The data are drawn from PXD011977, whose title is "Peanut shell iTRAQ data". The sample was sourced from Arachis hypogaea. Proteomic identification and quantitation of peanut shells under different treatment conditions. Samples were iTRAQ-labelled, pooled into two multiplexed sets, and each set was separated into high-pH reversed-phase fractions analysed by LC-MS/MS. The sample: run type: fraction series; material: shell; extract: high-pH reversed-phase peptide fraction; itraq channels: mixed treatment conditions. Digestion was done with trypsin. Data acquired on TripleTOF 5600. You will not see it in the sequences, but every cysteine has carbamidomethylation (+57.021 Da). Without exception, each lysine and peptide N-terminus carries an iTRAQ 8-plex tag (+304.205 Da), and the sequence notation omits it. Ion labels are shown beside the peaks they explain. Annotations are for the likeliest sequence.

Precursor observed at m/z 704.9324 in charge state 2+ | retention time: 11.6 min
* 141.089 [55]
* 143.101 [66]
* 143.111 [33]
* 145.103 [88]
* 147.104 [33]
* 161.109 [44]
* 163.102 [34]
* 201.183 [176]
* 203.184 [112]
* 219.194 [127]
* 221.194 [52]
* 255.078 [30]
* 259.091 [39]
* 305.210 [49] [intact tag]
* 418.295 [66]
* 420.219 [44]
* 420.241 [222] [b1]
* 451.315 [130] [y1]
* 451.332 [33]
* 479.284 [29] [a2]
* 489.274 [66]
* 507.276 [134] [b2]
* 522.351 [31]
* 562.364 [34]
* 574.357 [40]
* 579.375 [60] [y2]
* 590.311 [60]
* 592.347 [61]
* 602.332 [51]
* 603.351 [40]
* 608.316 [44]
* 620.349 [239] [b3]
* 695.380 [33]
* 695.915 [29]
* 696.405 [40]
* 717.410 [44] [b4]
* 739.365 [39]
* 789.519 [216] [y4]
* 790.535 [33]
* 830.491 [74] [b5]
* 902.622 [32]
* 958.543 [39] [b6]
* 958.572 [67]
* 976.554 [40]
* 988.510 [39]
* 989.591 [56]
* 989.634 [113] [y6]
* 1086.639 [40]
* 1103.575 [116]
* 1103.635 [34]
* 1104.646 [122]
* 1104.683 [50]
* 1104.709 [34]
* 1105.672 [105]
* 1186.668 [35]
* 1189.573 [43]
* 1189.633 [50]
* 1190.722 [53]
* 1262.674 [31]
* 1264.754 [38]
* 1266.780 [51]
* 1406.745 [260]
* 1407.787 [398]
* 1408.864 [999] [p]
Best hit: DSLPIQK
Assignment confidence: low, 50%
Competing matches: DSIPIQK (low, 50%)
The I/L forms fit the peaks equally well.
Precursor neutral mass: 1407.850 Da